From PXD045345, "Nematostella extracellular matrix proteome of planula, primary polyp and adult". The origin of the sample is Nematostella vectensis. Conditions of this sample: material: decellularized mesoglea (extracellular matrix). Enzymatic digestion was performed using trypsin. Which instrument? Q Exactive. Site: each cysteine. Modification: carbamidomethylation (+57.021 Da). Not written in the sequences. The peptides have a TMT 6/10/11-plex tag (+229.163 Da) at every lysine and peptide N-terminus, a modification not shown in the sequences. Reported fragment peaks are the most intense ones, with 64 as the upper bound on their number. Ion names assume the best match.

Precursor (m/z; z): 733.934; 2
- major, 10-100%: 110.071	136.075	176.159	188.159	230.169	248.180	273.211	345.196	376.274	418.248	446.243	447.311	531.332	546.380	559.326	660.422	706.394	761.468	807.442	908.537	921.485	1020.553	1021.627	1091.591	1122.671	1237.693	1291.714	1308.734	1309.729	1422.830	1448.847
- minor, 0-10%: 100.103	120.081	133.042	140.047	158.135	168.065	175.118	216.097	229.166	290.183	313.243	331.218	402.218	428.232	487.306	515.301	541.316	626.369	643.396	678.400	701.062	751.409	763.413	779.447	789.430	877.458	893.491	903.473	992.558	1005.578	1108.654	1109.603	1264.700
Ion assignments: y(1) +K 376.274, y(2) +A 447.311, y(3) +V 546.380, y(4) +N 660.422, y(5) +T 761.468, y(6) +F 908.537, y(7) +I 1021.627, y(8) +T 1122.671, b(1) +D 345.196, b(2) +T 446.243, b(3) +I 559.326, b(4) +F 706.394, b(5) +T 807.442, b(6) +N 921.485, b(7) +V 1020.553, b(8) +A 1091.591, y(4)-NH3 643.396, b(2)-H2O 428.232, b(3)-H2O 541.316, b(5)-H2O 789.430, b(6)-H2O 903.473, a(2) 418.248, a(3) 531.332, a(4) 678.400, a(5) 779.447, a(6) 893.491, a(7) 992.558, int(TN) 216.097, imm. F 120.081, tag ion 230.169
Matches:
1) DTIFTNVAK (99%)
Modified residues: only the fixed ones | Chemical formula: C61[13C]8H113N13[15N]2O19 | Backbone bonds with an ion: 8 of 8 | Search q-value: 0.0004 | Order not shown by the fragments: none